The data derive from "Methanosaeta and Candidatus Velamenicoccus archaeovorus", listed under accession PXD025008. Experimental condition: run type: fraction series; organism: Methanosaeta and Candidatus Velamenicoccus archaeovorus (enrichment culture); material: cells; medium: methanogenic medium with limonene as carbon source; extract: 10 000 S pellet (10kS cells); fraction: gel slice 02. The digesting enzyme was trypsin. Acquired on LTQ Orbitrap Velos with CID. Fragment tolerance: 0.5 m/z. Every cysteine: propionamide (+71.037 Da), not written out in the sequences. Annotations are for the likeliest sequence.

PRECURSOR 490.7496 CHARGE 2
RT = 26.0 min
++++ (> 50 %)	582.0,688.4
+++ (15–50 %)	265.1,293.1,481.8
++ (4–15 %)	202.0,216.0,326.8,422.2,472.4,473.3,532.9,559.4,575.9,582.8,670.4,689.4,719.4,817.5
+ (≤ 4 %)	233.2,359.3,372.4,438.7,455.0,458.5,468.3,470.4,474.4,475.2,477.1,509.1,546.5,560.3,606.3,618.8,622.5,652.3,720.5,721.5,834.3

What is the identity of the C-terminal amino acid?
Lysine, symbol K.

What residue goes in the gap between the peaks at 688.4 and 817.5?
With a residue mass of 129.0, glutamate (E) matches the gap of 129.1.

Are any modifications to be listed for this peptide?
Modifications to report: none.

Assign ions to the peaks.
- y3, 359.3
- y5, 559.4
- y6, 688.4
- y7, 817.5
- b2, 293.1
- b3, 422.2
- b7, 834.3
- y4-18, 470.4
- y6-18, 670.4
- a2, 265.1
- precursor-18^2, 481.8
- y5+i, 560.3
- y6+i, 689.4

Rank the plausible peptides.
{"YEEAEVLK": "almost certain"}

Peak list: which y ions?
y3, y5, y6 and y7.

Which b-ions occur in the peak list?
b2, b3 and b7.